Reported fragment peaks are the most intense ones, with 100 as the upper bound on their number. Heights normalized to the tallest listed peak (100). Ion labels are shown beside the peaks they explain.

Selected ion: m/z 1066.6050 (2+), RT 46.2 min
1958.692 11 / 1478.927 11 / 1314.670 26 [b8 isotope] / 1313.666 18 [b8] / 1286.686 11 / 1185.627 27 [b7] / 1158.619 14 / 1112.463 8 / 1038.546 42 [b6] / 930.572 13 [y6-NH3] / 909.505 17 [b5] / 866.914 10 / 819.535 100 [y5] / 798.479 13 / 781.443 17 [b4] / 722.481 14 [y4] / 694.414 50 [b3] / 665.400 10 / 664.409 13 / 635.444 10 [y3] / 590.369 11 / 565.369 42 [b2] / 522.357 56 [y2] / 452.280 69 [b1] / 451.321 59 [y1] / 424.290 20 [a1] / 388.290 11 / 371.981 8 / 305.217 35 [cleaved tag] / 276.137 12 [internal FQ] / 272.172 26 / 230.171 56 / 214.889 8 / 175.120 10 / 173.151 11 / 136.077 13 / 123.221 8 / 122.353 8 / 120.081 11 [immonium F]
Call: [TMTpro]-FLESQEFQPSIAK[TMTpro] (prob. 99%)
Mods: a TMTpro tag on the N-terminus and a TMTpro tag on K13
Calculated mass: 2131.1811 Da
Precursor error: +6.7 ppm
Cleavages seen: 12 of 12
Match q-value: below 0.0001
Protein match: Serine/threonine-protein phosphatase 2A 56 kDa regulatory subunit epsilon isoform (Ppp2r5e, Q61151)
Location: 161-173
Protein's organism: Mus musculus
Order not fixed by the main ion series: none

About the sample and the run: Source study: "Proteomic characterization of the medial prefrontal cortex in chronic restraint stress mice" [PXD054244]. The biological material was derived from Mus musculus. Recorded for this sample: material: medial prefrontal cortex. Digestion of the proteins employed trypsin. The experiment used Orbitrap Fusion Lumos as its mass spectrometer.